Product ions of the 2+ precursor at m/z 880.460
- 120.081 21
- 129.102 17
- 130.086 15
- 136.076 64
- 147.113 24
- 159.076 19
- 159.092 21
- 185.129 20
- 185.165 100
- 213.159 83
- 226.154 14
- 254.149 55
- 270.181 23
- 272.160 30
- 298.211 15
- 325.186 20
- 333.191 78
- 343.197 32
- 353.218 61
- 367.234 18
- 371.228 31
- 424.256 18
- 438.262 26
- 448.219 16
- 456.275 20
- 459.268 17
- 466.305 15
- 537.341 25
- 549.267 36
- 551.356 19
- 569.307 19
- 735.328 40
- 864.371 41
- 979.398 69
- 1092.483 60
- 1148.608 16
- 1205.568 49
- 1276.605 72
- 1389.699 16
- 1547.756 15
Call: VLGTIALIDEGETDWK
ID confidence: confident
Modifications: none
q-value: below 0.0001
Neutral mass: 1758.905 Da
Peak identities: 147.11: y1, 333.19: y2, 448.22: y3, 549.27: y4, 735.33: y6, 864.37: y7, 979.40: y8, 1092.48: y9, 1205.57: y10, 1276.61: y11, 1389.70: y12, 1547.76: y14, 213.16: b2, 270.18: b3, 371.23: b4, 129.10: y1-H2O, 130.09: y1-NH3, 353.22: b4-H2O, 466.31: b5-H2O, 537.34: b6-H2O, 185.17: a2, 159.08: int. GT, 185.13: int. IA, 254.15: int. LGT-H2O, 272.16: int. LGT, 298.21: int. IAL, 343.20: int. GTIA, 159.09: immonium W

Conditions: Material from Drosophila melanogaster was analysed. Digestion protease: trypsin. Instrument used: Q Exactive. Fragmentation used: HCD.